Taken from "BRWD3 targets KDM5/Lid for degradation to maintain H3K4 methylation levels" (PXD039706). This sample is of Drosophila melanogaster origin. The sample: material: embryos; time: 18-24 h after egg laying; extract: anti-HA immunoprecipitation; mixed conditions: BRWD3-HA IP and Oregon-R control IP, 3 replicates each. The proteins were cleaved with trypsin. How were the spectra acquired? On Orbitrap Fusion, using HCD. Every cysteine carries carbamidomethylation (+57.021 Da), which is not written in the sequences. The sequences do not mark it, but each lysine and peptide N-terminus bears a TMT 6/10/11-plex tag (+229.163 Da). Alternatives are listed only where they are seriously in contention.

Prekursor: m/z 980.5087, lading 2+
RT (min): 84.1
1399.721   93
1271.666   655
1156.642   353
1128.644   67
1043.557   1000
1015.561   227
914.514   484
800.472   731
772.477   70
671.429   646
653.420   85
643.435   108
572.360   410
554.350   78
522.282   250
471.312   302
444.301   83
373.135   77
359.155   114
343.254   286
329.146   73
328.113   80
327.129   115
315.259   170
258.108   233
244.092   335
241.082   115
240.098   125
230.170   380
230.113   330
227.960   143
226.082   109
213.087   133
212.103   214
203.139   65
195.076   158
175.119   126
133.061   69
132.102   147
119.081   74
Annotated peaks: y1 = 132.102; y2 = 203.139; internal QT-18 = 212.103; internal EN-18 = 226.082; internal QT = 230.113; intact tag = 230.170; internal QE-18 = 240.098; internal EN = 244.092; internal QE = 258.108; a1 = 315.259; internal QEA = 329.146; b1 = 343.254; internal TQE = 359.155; internal ENE = 373.135; b2 = 471.312; b3-18 = 554.350; b3 = 572.360; a4 = 643.435; b4-18 = 653.420; b4 = 671.429; a5 = 772.477; b5 = 800.472; b6 = 914.514; a7 = 1015.561; b7 = 1043.557; a8 = 1128.644; b8 = 1156.642; b9 = 1271.666; b10 = 1399.721
Ranking:
  IQTVENELDQTQEAL [confident, 99%]
Modifications: only the fixed ones
Elemental formula: C80[13C]4H139N20[15N]O32
Calculated mass: 1959.0000 Da
Matched intensity: 86%
Neutral mass: 1959.003 Da